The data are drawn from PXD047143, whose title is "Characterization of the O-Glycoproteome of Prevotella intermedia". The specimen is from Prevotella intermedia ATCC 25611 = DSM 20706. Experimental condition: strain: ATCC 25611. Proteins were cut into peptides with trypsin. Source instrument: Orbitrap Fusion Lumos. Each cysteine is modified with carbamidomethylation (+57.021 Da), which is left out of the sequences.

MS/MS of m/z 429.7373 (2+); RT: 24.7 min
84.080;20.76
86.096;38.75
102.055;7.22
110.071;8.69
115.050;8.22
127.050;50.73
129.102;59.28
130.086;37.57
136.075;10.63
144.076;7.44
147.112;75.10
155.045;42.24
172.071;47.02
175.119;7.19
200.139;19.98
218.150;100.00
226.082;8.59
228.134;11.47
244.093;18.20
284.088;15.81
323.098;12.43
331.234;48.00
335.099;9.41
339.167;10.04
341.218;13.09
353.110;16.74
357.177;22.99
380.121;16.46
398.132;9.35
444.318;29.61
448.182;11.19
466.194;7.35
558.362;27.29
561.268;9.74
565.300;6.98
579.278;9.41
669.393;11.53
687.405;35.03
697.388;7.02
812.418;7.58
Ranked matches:
  GNENLLAK - 0.99
Elemental formula: C36H63N11O13
Calculated monoisotopic mass: 857.4607 Da
Precursor mass error: -0.7 ppm
Order not fixed by the main ion series: G1-N2
Labelled peaks:
218.150  y2
147.112  y1
129.102  y1-H2O
331.234  y3
172.071  b2
155.045  b2-NH3
86.096  immonium L/I
130.086  y1-NH3
687.405  y6
444.318  y4
558.362  y5
357.177  internal ENL
84.080  immonium K-NH3
200.139  y2-H2O
244.093  internal NE
284.088  b3-NH3
341.218  internal NLL
669.393  y6-H2O
228.134  internal NL
339.167  internal ENL-H2O
398.132  b4-NH3
226.082  internal NE-H2O
144.076  a2
102.055  immonium E